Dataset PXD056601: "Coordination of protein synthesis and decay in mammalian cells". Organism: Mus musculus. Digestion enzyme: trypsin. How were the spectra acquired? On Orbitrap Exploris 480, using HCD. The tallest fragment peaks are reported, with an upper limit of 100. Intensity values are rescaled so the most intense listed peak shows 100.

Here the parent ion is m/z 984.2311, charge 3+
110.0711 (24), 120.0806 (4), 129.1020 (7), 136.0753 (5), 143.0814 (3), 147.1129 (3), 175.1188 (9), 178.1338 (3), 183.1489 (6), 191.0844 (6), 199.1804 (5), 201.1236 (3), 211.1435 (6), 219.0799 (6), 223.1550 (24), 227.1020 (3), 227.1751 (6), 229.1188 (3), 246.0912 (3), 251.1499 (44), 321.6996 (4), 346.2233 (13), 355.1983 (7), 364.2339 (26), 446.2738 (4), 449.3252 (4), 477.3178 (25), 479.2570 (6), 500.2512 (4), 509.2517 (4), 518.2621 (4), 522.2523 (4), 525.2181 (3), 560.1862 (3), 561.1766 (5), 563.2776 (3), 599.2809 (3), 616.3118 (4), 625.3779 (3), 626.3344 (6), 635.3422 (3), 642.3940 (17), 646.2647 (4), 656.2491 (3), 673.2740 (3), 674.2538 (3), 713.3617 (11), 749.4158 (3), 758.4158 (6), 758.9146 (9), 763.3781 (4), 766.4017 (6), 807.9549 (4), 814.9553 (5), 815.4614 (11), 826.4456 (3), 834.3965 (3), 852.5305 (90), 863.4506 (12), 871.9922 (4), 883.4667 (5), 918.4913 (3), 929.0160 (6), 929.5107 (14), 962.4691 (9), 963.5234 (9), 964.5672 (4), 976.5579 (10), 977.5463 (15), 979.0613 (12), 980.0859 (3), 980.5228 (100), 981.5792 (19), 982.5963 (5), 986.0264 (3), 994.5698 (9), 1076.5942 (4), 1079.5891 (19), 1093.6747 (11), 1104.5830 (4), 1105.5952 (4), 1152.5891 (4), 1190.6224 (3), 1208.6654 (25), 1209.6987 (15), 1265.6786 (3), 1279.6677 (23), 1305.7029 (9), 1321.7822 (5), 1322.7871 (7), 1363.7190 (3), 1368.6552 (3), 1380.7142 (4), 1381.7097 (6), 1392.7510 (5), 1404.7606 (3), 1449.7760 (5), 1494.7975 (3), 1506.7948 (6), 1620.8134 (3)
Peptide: HLILPEKYPPPTELLDLQ(deam)PLPVSALR
Confidence: favoured
Not ruled out: HLILPEKYPPPTELLDLQPLPVSALR as its M+1 isotope, outside chance
Marked peaks (first sequence): 852.5305 (y8); 251.1499 (b2); 364.2339 (b3); 477.3178 (b4); 110.0711 (immonium H); 223.1550 (a2); 981.5792 (y9); 642.3940 (y6); 1209.6987 (y11); 977.5463 (b8-17); 346.2233 (b3-18); 979.0613 (y18^2+); 976.5579 (b8-18); 994.5698 (b8); 175.1188 (y1); 758.9146 (b13^2+ isotope); 1322.7871 (y12); 355.1983 (internal PEK); 183.1489 (internal LP-28); 758.4158 (b13^2+); 211.1435 (internal LP); 929.0160 (b16^2+); 227.1751 (internal LI); 814.9553 (b14^2+); 136.0753 (immonium Y); 199.1804 (internal LI-28); 522.2523 (internal PPPTE); 449.3252 (a4); 446.2738 (y4); 321.6996 (y6^2+); 518.2621 (internal PEKY); 749.4158 (b13-18^2+); 635.3422 (internal PPPTEL); 201.1236 (internal LD-28); 229.1188 (internal LD); 227.1020 (internal PE); 625.3779 (y6-17)